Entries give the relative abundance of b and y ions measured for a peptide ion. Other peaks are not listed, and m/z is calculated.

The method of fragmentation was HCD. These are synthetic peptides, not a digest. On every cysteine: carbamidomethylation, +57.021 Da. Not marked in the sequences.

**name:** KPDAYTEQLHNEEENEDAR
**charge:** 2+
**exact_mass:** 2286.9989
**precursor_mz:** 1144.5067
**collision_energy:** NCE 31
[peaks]
175.12(11) <y1>
226.15(8) <b2>
246.16(100) <y2>
341.18(16) <b3>
361.18(12) <y3>
412.22(10) <b4>
490.23(5) <y4>
575.28(17) <b5>
604.27(18) <y5>
621.75(2) <y10(2+)>
676.33(11) <b6>
678.29(2) <y11(2+)>
733.31(14) <y6>
805.37(16) <b7>
857.37(7) <y14(2+)>
862.35(16) <y7>
899.90(2) <b15(2+)>
933.43(15) <b8>
938.90(5) <y15(2+)>
974.42(25) <y16(2+)>
991.40(13) <y8>
1021.93(2) <b17(2+)>
1031.93(30) <y17(2+)>
1046.52(19) <b9>
1057.45(2) <b18(2+)>
1080.46(34) <y18(2+)>
1105.44(36) <y9>
1183.57(13) <b10>
1242.50(55) <y10>
1297.62(5) <b11>
1355.58(25) <y11>
1426.66(4) <b12>
1483.64(13) <y12>
1555.70(4) <b13>
1612.68(12) <y13>
1684.74(4) <b14>
1713.73(14) <y14>
1876.79(5) <y15>
1947.83(6) <y16>

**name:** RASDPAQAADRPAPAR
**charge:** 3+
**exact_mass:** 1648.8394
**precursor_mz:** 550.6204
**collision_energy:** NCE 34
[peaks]
175.12(16) <y1>
256.15(2) <y5(2+)>
264.13(2) <b5(2+)>
299.65(4) <b6(2+)>
334.20(20) <y6(2+)>
343.21(2) <y3>
363.68(4) <b7(2+)>
399.20(1) <b8(2+)>
430.20(53) <b4>
511.30(15) <y5>
526.78(1) <y10(2+)>
527.26(3) <b5>
570.28(9) <b11(2+)>
598.29(10) <b6>
610.83(100) <y12(2+)>
654.33(7) <b13(2+)>
667.40(2) <y6>
711.86(3) <y14(2+)>
726.35(4) <b7>
738.37(11) <b15(2+)>
747.38(9) <y15(2+)>
797.39(2) <b8>
983.45(7) <b10>

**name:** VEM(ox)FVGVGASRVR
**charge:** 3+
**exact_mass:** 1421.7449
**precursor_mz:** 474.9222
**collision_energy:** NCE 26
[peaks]
175.12(2) <y1>
229.12(21) <b2>
323.19(4) <y6(2+)>
372.73(2) <y7(2+)>
376.15(8) <b3>
401.24(35) <y8(2+)>
450.77(24) <y9(2+)>
523.22(2) <b4>
524.31(58) <y10(2+)>
597.82(100) <y11(2+)>
662.35(44) <y12(2+)>

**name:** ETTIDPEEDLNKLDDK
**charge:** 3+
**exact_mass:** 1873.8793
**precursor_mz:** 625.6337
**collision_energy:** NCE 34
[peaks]
147.11(20) <y1>
231.10(5) <b2>
262.14(33) <y2>
332.15(2) <b3>
366.70(2) <y6(2+)>
377.17(11) <y3>
423.24(2) <y7(2+)>
480.75(3) <y8(2+)>
490.25(11) <y4>
545.27(3) <y9(2+)>
609.80(5) <y10(2+)>
618.35(7) <y5>
658.32(100) <y11(2+)>
715.84(30) <y12(2+)>
732.39(12) <y6>
772.38(5) <y13(2+)>
822.90(3) <y14(2+)>
845.47(10) <y7>
960.50(13) <y8>
1089.54(18) <y9>
1218.58(10) <y10>
1315.64(8) <y11>
1430.66(2) <y12>